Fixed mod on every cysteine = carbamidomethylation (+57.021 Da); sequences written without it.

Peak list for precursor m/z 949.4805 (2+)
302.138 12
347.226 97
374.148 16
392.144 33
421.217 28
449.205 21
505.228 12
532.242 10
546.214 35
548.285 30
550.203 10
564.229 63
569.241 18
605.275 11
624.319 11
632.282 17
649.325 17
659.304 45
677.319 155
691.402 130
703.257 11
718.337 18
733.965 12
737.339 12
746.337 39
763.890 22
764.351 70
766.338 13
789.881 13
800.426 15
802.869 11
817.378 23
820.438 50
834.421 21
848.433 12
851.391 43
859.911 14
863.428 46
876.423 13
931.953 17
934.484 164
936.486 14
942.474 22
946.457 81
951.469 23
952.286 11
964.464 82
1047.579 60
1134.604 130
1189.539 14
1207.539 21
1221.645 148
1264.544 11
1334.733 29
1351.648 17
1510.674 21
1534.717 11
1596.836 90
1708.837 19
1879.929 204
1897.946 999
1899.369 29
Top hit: TAEFDLSSINEGSTVTVK
Confidence: 0.99
Other candidates: -
Modifications: none
Elemental formula: C81H132N20O32
Matched intensity: 79%
Bonds covered: 12 of 17
Observed mass: 1896.946 Da
Termini: one end was not made by the enzyme
Order taken from the database: T1-A2, S13-V15, T16-K18
Annotated peaks:
302.138  b3
347.226  y3
392.144  internal-EFD
449.205  b4
505.228  internal-EFDL
546.214  b5-H2O
564.229  b5
649.325  a6
659.304  b6-H2O
677.319  b6
691.402  y7
746.337  b7-H2O
764.351  b7
820.438  y8
851.391  b8
863.428  y16(2+)
934.484  y9
946.457  b9-H2O
964.464  b9
1047.579  y10
1134.604  y11
1189.539  b11-H2O
1207.539  b11
1221.645  y12
1264.544  b12
1334.733  y13
1534.717  b15-NH3
1596.836  y15
1708.837  y16-NH3
1897.946  precursor

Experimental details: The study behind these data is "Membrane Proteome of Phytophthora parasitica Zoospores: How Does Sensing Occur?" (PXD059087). The sample analysed here came from Phytophthora nicotianae. The sample: material: zoospore flagella membrane fraction; time: zoospore stage; medium: V8 liquid medium, then 2% water agar for 7 days, zoospores released in water; extract: membrane-enriched (Mem-PER), SDS-PAGE gel band in-gel tryptic digest. Proteolysis was carried out with trypsin. Which instrument? timsTOF Pro.